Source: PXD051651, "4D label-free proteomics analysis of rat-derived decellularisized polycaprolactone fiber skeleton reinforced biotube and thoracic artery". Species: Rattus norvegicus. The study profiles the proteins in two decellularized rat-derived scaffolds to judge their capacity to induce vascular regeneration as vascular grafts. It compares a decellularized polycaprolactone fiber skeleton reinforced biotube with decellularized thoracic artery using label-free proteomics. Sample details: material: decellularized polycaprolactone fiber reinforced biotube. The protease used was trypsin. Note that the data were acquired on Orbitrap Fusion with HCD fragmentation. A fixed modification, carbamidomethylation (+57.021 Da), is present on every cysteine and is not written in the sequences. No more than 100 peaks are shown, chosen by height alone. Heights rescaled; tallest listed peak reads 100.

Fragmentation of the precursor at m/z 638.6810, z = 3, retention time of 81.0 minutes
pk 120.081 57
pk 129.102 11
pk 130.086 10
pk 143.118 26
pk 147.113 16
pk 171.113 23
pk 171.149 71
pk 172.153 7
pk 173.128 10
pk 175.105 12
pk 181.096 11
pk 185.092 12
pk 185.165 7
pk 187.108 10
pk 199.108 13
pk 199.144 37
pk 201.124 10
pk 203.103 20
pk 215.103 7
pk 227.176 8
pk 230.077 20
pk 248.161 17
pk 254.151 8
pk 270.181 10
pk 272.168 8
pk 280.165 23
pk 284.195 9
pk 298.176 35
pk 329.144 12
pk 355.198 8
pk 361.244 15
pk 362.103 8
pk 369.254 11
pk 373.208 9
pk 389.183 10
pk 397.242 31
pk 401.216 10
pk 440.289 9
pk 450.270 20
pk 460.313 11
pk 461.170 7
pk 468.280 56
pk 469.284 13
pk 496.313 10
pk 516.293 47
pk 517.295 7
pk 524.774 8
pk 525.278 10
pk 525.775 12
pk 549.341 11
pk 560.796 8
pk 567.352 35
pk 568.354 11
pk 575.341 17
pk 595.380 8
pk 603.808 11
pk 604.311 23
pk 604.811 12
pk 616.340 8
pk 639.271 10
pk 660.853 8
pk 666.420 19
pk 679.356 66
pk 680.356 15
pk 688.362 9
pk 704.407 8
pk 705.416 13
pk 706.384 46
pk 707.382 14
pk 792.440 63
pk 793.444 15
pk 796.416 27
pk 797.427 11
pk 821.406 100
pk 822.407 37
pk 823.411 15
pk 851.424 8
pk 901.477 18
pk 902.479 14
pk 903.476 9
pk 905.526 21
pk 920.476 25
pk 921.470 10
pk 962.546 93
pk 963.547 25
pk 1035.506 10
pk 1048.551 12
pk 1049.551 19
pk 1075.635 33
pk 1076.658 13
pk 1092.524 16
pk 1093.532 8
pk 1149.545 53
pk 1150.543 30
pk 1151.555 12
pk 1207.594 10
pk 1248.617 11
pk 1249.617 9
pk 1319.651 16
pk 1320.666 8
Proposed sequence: VVPTVVAVGGDVDMDVLTK, 0.99
Molecular formula: C84H144N20O28S
Bonds covered: 16 of 18
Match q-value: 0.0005
Protein: Collagen alpha-2(VI) chain (Col6a2, A6JKC0)
Position in protein: 977-995
Protein's organism: Rattus norvegicus
Cleavage: one end was not made by the enzyme
Stretches of unproven order: P3-T4
Fragment matches:
mz,ion
821.41,y7
171.15,a2
468.28,int(PTVVA)
1149.55,y11
706.38,y6
199.14,b2
822.41,y7 13C
567.35,int(PTVVAV)
298.18,int(VPT)
397.24,b4
1150.54,y11 13C
920.48,y8
280.17,int(VPT-18)
230.08,int(GGD)
666.42,b7
248.16,y2
575.34,y5
147.11,y1
1092.52,y10
1319.65,y13
361.24,y3
823.41,y7 13C2
707.38,y6 13C
469.28,int(PTVVA) 13C
329.14,int(VGGD)
1151.56,y11 13C2
129.10,y1-18
1248.62,y12
568.35,int(PTVVAV) 13C
460.31,y4
1035.51,y9
130.09,y1-17
496.31,b5
270.18,int(VVA)
1249.62,y12 13C
1320.67,y13 13C
1093.53,y10 13C
595.38,b6
362.10,int(DMD)
461.17,int(DVDM)
172.15,a2 13C